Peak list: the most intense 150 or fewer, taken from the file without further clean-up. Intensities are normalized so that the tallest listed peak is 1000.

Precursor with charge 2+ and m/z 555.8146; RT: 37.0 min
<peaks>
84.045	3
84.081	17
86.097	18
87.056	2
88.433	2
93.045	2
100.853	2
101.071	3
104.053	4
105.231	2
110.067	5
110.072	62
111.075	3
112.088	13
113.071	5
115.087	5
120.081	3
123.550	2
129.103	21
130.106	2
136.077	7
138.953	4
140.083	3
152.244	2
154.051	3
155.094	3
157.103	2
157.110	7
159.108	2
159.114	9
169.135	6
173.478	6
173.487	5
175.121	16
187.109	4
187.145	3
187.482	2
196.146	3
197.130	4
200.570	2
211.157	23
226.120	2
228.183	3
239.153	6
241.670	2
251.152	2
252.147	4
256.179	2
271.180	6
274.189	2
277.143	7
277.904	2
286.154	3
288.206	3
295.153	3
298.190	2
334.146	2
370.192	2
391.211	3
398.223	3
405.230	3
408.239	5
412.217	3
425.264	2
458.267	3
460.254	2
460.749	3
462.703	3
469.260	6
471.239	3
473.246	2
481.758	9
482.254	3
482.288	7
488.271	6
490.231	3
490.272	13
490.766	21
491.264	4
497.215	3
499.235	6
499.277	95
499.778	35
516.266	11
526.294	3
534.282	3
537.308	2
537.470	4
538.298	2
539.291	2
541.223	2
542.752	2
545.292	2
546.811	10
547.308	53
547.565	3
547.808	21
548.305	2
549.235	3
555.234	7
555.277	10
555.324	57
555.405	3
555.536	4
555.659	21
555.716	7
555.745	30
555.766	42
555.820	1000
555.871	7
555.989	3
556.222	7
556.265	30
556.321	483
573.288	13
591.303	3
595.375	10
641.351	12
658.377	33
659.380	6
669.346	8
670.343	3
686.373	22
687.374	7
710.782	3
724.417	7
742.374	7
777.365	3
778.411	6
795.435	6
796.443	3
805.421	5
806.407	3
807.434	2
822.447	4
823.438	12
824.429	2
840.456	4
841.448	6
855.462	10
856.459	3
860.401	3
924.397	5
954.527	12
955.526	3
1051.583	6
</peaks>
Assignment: RVMEGLHRL - 0.99
Modifications: none | Calculated monoisotopic mass: 1109.6128 Da | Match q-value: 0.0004 | From protein: UDP-glucose:glycoprotein glucosyltransferase 1 (UGGT1, Q9NYU2) | Species: Homo sapiens
Assignments: imm(E-H2O) = 84.045, imm(L/I) = 86.097, imm(M) = 104.053, imm(H) = 110.072, imm(H) M+1 = 111.075, imm(R-NH3) = 112.088, a2 = 228.183, b2-NH3 = 239.153, b2 = 256.179, y2-NH3 = 271.180, y2 = 288.206, y5^2 = 298.190, b3-NH3 = 370.192, y3-NH3 = 408.239, b7^2 = 412.217, y3 = 425.264, y8-NH3^2 = 469.260, b8-NH3^2 = 481.758, a4 = 488.271, b8^2 = 490.272, b4-NH3 = 499.235, b4 = 516.266, a5 = 545.292, prec-H2O^2 = 546.811, prec-NH3^2 = 547.308, prec-NH3^2 M+1 = 547.808, prec-NH3^2 M+2 = 548.305, prec^2 = 555.820, b5 = 573.288, y5 = 595.375, a6 = 658.377, a6 M+1 = 659.380, b6-NH3 = 669.346, b6 = 686.373, b6 M+1 = 687.374, y6 = 724.417, a7 = 795.435, a7 M+1 = 796.443, b7-H2O = 805.421, b7-NH3 = 806.407, b7 = 823.438, y7 = 855.462, y7 M+1 = 856.459, y8 = 954.527, y8 M+1 = 955.526

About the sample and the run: The sample originates from Homo sapiens. Conditions of this sample: run type: fraction series; strain: SK-N-MC expressing HLA-A*02:01; material: cells; health: Ewing sarcoma; treatment: interferon gamma; dose: 100 IU/mL; time: 24 h; extract: HLA class I peptides (bb7.2 immunoprecipitation); fraction: 7. The peptides were not produced by a protease digestion step. MS2 spectra: HCD, acquired on Orbitrap Fusion.